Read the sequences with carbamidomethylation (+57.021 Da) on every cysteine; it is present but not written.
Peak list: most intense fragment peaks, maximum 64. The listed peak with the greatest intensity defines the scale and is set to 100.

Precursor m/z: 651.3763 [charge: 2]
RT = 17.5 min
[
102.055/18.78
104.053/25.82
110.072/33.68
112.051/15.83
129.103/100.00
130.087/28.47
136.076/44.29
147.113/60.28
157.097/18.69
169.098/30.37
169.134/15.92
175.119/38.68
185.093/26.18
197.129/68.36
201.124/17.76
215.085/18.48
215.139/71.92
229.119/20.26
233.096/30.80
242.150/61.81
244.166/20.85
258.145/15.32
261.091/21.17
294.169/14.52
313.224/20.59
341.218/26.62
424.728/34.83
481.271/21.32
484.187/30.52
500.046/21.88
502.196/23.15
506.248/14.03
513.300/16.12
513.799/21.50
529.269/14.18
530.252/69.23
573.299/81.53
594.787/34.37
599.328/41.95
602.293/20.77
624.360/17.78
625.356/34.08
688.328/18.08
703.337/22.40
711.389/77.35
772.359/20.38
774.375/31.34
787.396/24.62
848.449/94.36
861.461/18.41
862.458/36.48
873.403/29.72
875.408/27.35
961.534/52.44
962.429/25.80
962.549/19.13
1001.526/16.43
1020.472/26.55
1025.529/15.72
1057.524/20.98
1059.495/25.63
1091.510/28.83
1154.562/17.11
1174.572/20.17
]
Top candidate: AGLVLHSAIHGAR
Match probability: 99%
Chemical formula: C57H96N20O15
Calculated mass: 1300.7364 Da
Bond coverage: 6 of 12
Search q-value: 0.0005
Protein match: Alpha-adducin-like (LOC116296815, A0A6P8HWJ8)
Observed mass: 1300.738 Da
Order not fixed by the main ion series: A1-L3, A8-A12
Assignments: 175.119: y1 +R, 624.360: y6, 711.389: y7 +S, 848.449: y8 +H, 424.728: y8++, 961.534: y9 +L, 481.271: y9++, 242.150: b3 +AGL, 341.218: b4 +V, 313.224: a4, 110.072: imm H

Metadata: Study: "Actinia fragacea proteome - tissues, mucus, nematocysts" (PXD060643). This one is from Actinia fragacea. The sample: extract: SDT buffer protein extract, trypsin digest. For digestion, trypsin was used. Instrument used: Q Exactive HF. Fragmentation used: HCD.